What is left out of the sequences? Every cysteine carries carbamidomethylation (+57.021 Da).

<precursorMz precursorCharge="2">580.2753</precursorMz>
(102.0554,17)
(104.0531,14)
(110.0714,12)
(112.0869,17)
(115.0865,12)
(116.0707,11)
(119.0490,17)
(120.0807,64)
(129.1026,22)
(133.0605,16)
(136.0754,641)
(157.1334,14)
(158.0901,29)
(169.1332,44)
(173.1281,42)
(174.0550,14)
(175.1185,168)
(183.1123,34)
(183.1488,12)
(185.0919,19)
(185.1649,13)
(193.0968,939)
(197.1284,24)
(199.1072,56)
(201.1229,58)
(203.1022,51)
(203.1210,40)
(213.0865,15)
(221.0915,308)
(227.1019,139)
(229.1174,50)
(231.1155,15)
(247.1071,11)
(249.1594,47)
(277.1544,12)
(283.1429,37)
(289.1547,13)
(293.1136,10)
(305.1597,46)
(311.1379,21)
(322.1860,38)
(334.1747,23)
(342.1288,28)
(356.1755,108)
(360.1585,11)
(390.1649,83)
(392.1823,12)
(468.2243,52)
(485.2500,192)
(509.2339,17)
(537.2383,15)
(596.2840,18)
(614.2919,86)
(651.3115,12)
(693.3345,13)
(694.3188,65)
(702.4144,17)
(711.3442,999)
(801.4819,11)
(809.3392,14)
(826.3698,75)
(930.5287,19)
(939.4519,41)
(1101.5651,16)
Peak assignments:
m/z 175.1185: y1 +R
m/z 322.1860: y2 +F
m/z 485.2500: y3 +Y
m/z 614.2919: y4 +E
m/z 711.3442: y5 +P
m/z 356.1755: y5²⁺
m/z 826.3698: y6 +D
m/z 939.4519: y7 +L
m/z 221.0915: b2 +GY
m/z 334.1747: b3 +L
m/z 158.0901: y1-NH3
m/z 305.1597: y2-NH3
m/z 468.2243: y3-NH3
m/z 596.2840: y4-H2O
m/z 693.3345: y5-H2O
m/z 694.3188: y5-NH3
m/z 809.3392: y6-NH3
m/z 193.0968: a2
m/z 185.0919: internal DP-CO
m/z 199.1072: internal PE-CO
m/z 201.1229: internal LD-CO
m/z 213.0865: internal DP
m/z 227.1019: internal PE
m/z 229.1174: internal LD
m/z 249.1594: internal YL-CO
m/z 277.1544: internal YL
m/z 283.1429: internal YF-CO
m/z 293.1136: internal EY
m/z 311.1379: internal YF
m/z 342.1288: internal DPE
m/z 390.1649: internal PEY
m/z 392.1823: internal YLD
m/z 102.0554: immonium E
m/z 112.0869: immonium R-NH3
m/z 120.0807: immonium F
m/z 136.0754: immonium Y
Best match: GYLDPEYFR (prob. 99%)
Elemental formula: C55H74N12O16
Precursor error: +1.3 ppm
Explained intensity: 89%
Backbone bonds with an ion: 7 of 8
Cleavage: one end was not made by the enzyme
Residues whose order the peaks leave open: G1-Y2

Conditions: Taxonomy: Arabidopsis thaliana. The sample: genotype: FER-GFP transgenic; treatment: FER-GFP pull-down. The proteins were cleaved with trypsin. Spectra from Q Exactive Plus, fragmentation method HCD.